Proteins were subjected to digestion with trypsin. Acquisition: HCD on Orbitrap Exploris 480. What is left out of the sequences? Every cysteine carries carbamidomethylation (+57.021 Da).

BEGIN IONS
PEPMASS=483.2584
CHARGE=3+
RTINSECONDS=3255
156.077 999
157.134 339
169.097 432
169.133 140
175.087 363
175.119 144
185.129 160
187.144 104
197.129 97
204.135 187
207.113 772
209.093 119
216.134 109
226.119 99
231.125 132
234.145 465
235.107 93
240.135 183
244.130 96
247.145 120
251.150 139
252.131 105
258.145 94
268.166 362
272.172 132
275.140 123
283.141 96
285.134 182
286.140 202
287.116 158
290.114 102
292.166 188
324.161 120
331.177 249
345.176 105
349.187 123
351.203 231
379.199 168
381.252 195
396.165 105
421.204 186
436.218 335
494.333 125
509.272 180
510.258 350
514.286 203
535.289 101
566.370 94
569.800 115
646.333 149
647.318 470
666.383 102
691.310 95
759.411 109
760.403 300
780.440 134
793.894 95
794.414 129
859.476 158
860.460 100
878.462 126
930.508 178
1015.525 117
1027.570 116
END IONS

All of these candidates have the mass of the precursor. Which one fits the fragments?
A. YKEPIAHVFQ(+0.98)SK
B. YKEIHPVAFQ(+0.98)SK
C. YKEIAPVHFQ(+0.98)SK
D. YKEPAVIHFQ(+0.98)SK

YKEPAVIHFQ(+0.98)SK, listed as D.

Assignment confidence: firm, 98%
Marked peaks:
- y2-H2O, 216.134
- y2, 234.145
- internal-PAV, 268.166
- b2-NH3, 275.140
- b2, 292.166
- y5++, 324.161
- y3-H2O, 345.176
- internal-PAVI, 381.252
- b3, 421.204
- y4, 510.258
- y9++, 514.286
- y10-H2O++, 569.800
- y5, 647.318
- y6, 760.403
- y7, 859.476
- y8, 930.508
- y9, 1027.570